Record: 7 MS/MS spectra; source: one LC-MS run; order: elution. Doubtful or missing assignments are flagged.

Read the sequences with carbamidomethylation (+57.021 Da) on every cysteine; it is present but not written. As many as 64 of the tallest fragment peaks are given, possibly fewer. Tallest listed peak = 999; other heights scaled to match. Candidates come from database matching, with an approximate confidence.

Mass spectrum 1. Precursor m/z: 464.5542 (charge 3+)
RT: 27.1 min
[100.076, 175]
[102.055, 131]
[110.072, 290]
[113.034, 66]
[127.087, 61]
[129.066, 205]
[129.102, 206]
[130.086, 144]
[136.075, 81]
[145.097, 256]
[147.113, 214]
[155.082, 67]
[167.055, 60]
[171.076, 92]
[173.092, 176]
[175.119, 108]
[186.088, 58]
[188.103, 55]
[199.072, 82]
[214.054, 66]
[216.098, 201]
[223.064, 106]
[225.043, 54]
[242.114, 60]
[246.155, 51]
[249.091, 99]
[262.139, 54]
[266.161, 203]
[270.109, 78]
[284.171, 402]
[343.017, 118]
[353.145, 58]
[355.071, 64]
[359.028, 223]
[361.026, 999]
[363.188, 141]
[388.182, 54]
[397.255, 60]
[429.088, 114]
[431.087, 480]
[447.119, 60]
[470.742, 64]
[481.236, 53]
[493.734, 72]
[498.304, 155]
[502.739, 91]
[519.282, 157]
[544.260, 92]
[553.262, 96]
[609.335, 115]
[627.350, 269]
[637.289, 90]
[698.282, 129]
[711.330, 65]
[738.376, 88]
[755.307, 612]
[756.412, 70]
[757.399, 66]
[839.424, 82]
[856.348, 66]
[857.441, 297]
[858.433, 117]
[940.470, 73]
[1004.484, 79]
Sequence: TNATM[Oxidation]TEETIHK
Estimated probability: 99%
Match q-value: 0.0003
Source protein: Adenylosuccinate lyase (purB, D8DZV1)
Observed mass: 1390.641 Da
Order not fixed by the main ion series: T1-N2, T6-E7
Peak identities: {"147.113": "y1+", "284.171": "y2+", "397.255": "y3+", "498.304": "y4+", "627.350": "y5+", "857.441": "y7+", "502.739": "y8++", "553.262": "y9++", "216.098": "b2+", "388.182": "b4+", "129.102": "y1-H2O+", "130.086": "y1-NH3+", "266.161": "y2-H2O+", "609.335": "y5-H2O+", "738.376": "y6-H2O+", "839.424": "y7-H2O+", "940.470": "y8-CH4SO+", "470.742": "y8-CH4SO++", "493.734": "y8-H2O++", "544.260": "y9-H2O++", "637.289": "y11-NH3++", "199.072": "b2-NH3+", "270.109": "b3-NH3+", "188.103": "a2+", "102.055": "imm(E)", "110.072": "imm(H)"}

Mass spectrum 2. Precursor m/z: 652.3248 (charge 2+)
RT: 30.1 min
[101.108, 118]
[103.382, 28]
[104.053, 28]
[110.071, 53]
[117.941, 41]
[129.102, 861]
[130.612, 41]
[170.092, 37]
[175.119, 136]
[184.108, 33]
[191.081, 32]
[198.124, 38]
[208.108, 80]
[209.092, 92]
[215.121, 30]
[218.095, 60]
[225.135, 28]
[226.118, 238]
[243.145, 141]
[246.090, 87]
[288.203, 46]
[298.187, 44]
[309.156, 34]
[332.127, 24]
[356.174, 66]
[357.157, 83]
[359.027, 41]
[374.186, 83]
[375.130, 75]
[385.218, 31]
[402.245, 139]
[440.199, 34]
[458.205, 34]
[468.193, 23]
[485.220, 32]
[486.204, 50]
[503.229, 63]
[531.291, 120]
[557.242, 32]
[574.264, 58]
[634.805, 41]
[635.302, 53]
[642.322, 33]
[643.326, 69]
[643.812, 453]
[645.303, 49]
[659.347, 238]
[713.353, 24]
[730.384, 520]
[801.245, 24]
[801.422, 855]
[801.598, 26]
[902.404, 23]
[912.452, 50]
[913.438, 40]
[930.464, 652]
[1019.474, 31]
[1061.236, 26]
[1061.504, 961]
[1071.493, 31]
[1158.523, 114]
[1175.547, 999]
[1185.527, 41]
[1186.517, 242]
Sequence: KNMEAAQENLR
Estimated probability: 99%
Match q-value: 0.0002
Source protein: Putative outer membrane efflux protein (PBR_2034, D8DWK0)
Observed mass: 1302.635 Da
Order not fixed by the main ion series: none
Peak identities: {"175.119": "y1+", "288.203": "y2+", "402.245": "y3+", "531.291": "y4+", "659.347": "y5+", "730.384": "y6+", "801.422": "y7+", "930.464": "y8+", "1061.504": "y9+", "1175.547": "y10+", "243.145": "b2+", "374.186": "b3+", "503.229": "b4+", "574.264": "b5+", "645.303": "b6+", "902.404": "b8+", "385.218": "y3-NH3+", "642.322": "y5-NH3+", "713.353": "y6-NH3+", "912.452": "y8-H2O+", "913.438": "y8-NH3+", "1158.523": "y10-NH3+", "225.135": "b2-H2O+", "226.118": "b2-NH3+", "356.174": "b3-H2O+", "357.157": "b3-NH3+", "485.220": "b4-H2O+", "486.204": "b4-NH3+", "557.242": "b5-NH3+", "101.108": "a1+", "643.326": "prec-H2O++", "643.812": "prec-NH3++", "218.095": "int. NM-CO", "246.090": "int. NM", "332.127": "int. MEA", "375.130": "int. NME", "104.053": "imm(M)"}

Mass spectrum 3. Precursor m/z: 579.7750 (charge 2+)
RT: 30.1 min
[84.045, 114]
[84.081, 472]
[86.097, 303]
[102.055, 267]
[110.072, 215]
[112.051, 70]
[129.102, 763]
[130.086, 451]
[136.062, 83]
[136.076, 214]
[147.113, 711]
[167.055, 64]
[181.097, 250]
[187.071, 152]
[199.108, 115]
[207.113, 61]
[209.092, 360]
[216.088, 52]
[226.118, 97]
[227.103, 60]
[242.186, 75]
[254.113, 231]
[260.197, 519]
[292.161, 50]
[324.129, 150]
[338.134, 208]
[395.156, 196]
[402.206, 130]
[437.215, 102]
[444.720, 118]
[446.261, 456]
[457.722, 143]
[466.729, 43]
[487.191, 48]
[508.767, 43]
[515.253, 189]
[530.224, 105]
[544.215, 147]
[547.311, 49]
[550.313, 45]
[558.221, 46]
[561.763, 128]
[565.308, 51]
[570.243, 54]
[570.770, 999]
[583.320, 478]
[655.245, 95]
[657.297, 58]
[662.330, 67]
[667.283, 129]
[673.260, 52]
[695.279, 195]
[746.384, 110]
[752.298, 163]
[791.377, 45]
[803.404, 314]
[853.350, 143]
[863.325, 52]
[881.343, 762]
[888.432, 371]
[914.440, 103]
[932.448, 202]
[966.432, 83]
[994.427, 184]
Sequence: EPEGYHGEIK
Estimated probability: 99%
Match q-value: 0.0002
Source protein: Glycosyl hydrolase, family 2 (PBR_0787, D8E0G2)
Observed mass: 1157.535 Da
Order not fixed by the main ion series: G7-E8
Peak identities: {"147.113": "y1+", "260.197": "y2+", "446.261": "y4+", "583.320": "y5+", "292.161": "y5++", "746.384": "y6+", "803.404": "y7+", "402.206": "y7++", "932.448": "y8+", "466.729": "y8++", "515.253": "y9++", "227.103": "b2+", "129.102": "y1-H2O+", "130.086": "y1-NH3+", "242.186": "y2-H2O+", "565.308": "y5-H2O+", "914.440": "y8-H2O+", "457.722": "y8-H2O++", "209.092": "b2-H2O+", "338.134": "b3-H2O+", "395.156": "b4-H2O+", "558.221": "b5-H2O+", "695.279": "b6-H2O+", "752.298": "b7-H2O+", "881.343": "b8-H2O+", "994.427": "b9-H2O+", "102.055": "a1+", "199.108": "a2+", "570.770": "prec-H2O++", "187.071": "int. EG", "324.129": "int. HGE", "437.215": "int. HGEI", "487.191": "int. EGYH", "84.045": "imm(E-H2O)", "84.081": "imm(K-NH3)", "86.097": "imm(L/I)", "110.072": "imm(H)", "136.076": "imm(Y)"}

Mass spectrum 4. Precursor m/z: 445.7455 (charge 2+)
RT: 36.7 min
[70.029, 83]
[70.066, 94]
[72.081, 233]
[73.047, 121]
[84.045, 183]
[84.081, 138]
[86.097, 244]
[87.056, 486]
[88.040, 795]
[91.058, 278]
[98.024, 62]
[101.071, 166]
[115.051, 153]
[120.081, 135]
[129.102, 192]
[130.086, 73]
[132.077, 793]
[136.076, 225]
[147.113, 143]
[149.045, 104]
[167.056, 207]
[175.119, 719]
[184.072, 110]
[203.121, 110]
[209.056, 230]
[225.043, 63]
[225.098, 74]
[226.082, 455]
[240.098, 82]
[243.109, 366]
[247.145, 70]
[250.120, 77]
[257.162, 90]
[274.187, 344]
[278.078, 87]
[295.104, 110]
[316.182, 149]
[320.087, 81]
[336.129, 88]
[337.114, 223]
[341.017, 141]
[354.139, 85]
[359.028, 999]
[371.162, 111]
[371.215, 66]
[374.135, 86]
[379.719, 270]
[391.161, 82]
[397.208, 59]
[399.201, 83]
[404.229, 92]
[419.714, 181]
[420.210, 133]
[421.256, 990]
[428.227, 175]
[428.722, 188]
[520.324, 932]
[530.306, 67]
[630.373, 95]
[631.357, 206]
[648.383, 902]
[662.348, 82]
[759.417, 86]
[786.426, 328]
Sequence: NQQVFVR
Estimated probability: 99%
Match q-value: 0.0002
Source protein: Uncharacterized protein (PBR_1068, D8DUP8)
Observed mass: 889.476 Da
Order not fixed by the main ion series: N1-Q2
Peak identities: {"175.119": "y1+", "274.187": "y2+", "421.256": "y3+", "520.324": "y4+", "648.383": "y5+", "243.109": "b2+", "257.162": "y2-NH3+", "404.229": "y3-NH3+", "631.357": "y5-NH3+", "316.182": "y5-NH3++", "759.417": "y6-NH3+", "225.098": "b2-H2O+", "226.082": "b2-NH3+", "354.139": "b3-NH3+", "87.056": "a1+", "247.145": "int. VF", "72.081": "imm(V)", "84.045": "imm(Q-NH3)", "101.071": "imm(Q)", "120.081": "imm(F)"}

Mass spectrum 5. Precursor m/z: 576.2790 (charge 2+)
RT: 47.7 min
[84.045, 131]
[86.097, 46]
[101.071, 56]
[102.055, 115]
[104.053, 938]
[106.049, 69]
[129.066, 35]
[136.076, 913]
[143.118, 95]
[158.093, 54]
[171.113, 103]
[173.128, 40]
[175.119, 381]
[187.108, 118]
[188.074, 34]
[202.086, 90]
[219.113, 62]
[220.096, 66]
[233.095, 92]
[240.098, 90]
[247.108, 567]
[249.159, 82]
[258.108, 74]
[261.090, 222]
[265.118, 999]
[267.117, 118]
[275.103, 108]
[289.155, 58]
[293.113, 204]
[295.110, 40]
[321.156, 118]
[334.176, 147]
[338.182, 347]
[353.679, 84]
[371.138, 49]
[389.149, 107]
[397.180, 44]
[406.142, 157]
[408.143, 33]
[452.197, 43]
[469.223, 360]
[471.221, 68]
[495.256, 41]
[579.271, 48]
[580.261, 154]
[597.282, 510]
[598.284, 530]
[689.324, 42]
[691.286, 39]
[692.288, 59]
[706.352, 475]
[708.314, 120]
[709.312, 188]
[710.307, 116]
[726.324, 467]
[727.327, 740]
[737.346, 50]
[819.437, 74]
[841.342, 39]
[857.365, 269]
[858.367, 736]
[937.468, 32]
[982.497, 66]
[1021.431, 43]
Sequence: DVTVEQADFK
Estimated probability: 45%
Observed mass: 1150.543 Da
Peak identities: {"737.346": "y6+", "937.468": "y8+", "858.367": "b8+", "726.324": "b7-NH3+", "841.342": "b8-NH3+", "187.108": "a2+", "84.045": "imm(E-H2O)", "101.071": "imm(Q)", "102.055": "imm(E)"}
Another precursor seems to contribute: VAYLPNGQYK/2 at m/z 576.81, with b2+ 171.113, b3+ 334.176, y4+ 495.256, y6+ 706.352, y7+ 819.437, y8+ 982.497

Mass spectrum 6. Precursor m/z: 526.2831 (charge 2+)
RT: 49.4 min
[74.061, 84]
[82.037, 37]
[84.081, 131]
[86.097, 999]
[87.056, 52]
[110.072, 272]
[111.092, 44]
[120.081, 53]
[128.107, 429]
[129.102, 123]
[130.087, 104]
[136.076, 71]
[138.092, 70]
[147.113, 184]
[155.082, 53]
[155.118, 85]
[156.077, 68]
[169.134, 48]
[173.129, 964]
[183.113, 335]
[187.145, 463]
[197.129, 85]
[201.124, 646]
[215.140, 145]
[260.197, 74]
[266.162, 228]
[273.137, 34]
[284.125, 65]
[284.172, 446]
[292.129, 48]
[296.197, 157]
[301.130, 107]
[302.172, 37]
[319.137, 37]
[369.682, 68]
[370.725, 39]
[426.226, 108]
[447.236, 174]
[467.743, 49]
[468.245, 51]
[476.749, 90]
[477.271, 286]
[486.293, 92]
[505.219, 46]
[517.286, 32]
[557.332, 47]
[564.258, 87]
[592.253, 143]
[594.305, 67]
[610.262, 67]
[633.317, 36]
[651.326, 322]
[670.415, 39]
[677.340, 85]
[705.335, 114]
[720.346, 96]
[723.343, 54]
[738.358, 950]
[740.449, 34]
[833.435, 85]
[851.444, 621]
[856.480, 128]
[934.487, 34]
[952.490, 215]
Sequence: VTLSGFYHK
Estimated probability: 99%
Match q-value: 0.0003
Source protein: Putative membrane protein (PBR_0437, D8DUF7)
Observed mass: 1050.552 Da
Order not fixed by the main ion series: none
Peak identities: {"147.113": "y1+", "284.172": "y2+", "447.236": "y3+", "594.305": "y4+", "651.326": "y5+", "738.358": "y6+", "369.682": "y6++", "851.444": "y7+", "426.226": "y7++", "952.490": "y8+", "476.749": "y8++", "201.124": "b2+", "129.102": "y1-H2O+", "130.087": "y1-NH3+", "266.162": "y2-H2O+", "720.346": "y6-H2O+", "833.435": "y7-H2O+", "934.487": "y8-H2O+", "467.743": "y8-H2O++", "183.113": "b2-H2O+", "296.197": "b3-H2O+", "173.129": "a2+", "187.145": "int. TL-CO", "215.140": "int. TL", "273.137": "int. YH-CO", "292.129": "int. SGF", "301.130": "int. YH", "302.172": "int. TLS", "505.219": "int. GFYH", "74.061": "imm(T)", "84.081": "imm(K-NH3)", "86.097": "imm(L/I)", "110.072": "imm(H)", "120.081": "imm(F)", "136.076": "imm(Y)", "468.245": "y8-H2O++ 13C"}
Another precursor seems to contribute: VPGEIAPEIK/2 at m/z 526.80, with b2+ 197.129, y2+ 260.197, y4+ 486.293, y5+ 557.332, y6+ 670.415, y8+ 856.480

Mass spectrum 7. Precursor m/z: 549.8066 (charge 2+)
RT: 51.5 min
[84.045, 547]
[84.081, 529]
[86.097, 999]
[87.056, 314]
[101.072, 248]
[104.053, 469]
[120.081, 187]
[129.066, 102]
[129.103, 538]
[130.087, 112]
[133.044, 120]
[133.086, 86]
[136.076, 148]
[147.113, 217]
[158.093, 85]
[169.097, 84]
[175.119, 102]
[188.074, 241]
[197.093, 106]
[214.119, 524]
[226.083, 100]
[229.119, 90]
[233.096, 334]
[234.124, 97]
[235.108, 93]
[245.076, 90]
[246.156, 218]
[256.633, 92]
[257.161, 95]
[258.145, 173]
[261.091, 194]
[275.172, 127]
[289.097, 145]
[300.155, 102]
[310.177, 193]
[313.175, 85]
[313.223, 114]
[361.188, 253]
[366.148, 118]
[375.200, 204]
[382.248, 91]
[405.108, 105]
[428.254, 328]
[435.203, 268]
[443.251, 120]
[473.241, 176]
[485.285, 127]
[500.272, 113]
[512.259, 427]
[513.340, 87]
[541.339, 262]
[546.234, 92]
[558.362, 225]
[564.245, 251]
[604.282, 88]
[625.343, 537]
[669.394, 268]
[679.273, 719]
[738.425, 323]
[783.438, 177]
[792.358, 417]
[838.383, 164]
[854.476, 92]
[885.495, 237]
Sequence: VNFLLHEAR
Estimated probability: 99%
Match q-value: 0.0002
Source protein: 3,4-dihydroxy-2-butanone 4-phosphate synthase (ribB, D8DTT1)
Observed mass: 1097.599 Da
Order not fixed by the main ion series: none
Peak identities: {"175.119": "y1+", "246.156": "y2+", "375.200": "y3+", "512.259": "y4+", "256.633": "y4++", "625.343": "y5+", "313.175": "y5++", "738.425": "y6+", "885.495": "y7+", "443.251": "y7++", "500.272": "y8++", "214.119": "b2+", "361.188": "b3+", "158.093": "y1-NH3+", "197.093": "b2-NH3+", "84.045": "imm(E-H2O)", "86.097": "imm(L/I)", "87.056": "imm(N)", "120.081": "imm(F)"}
Another precursor seems to contribute: KIADLQNALDECQK/3 at m/z 549.28, with y1+ 147.113, y2+ 275.172, b3+ 313.223, b4+ 428.254, y3+ 435.203, b5+ 541.339, y4+ 564.245, b6+ 669.394, y5+ 679.273, b7+ 783.438, y6+ 792.358, b8+ 854.476

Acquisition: The specimen is from Segatella baroniae B14. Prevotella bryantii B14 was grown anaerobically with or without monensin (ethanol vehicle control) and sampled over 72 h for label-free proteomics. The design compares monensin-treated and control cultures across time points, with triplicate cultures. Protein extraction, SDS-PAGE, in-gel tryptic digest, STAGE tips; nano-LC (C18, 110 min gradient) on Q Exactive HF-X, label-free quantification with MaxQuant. Conditions of this sample: strain: B14; material: cells; medium: M2-B. Peptides were generated by digestion with trypsin. Spectra were acquired by HCD fragmentation.